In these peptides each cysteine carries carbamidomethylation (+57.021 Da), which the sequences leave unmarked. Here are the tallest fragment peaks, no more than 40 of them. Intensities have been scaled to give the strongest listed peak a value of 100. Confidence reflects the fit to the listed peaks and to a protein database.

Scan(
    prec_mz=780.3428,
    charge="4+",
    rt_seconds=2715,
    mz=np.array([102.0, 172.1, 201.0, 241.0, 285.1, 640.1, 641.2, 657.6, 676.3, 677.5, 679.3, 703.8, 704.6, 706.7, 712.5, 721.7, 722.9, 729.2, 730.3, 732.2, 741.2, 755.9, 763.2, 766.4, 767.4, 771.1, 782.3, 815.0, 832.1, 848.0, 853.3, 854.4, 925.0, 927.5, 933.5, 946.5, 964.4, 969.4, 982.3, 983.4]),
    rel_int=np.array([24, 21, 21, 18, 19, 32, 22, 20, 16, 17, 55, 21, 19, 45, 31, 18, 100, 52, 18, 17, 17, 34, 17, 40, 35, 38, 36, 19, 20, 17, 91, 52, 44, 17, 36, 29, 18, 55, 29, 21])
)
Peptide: GNLTPHPAACDKDGQTDSAAEESSSQETSK
ID confidence: 90%
Mods: only the fixed ones
Elemental formula: C123H196N38O55S
Calculated monoisotopic mass: 3117.3429 Da
Share of listed intensity explained: 38%
Bond coverage: 9 of 29
Observed mass: 3117.342 Da
Residues the ladder does not order: G1-N2, T4-Q15, T16-S18, A20-E21, S25-K30
Fragment assignments:
172.1	b2
285.1	b3
679.3	y6
766.4	y7
782.3	b15(2+)
853.3	y8
854.4	y8 13C
933.5	b18(2+)
964.4	y9-H2O
969.4	b19(2+)
982.3	y9
983.4	y9 13C

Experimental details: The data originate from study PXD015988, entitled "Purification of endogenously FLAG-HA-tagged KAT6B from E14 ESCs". The sample comes from Mus musculus. The protease used was trypsin. MS2 spectra: HCD, acquired on Orbitrap Fusion Lumos. Expect fragment mass errors of up to 0.5 m/z.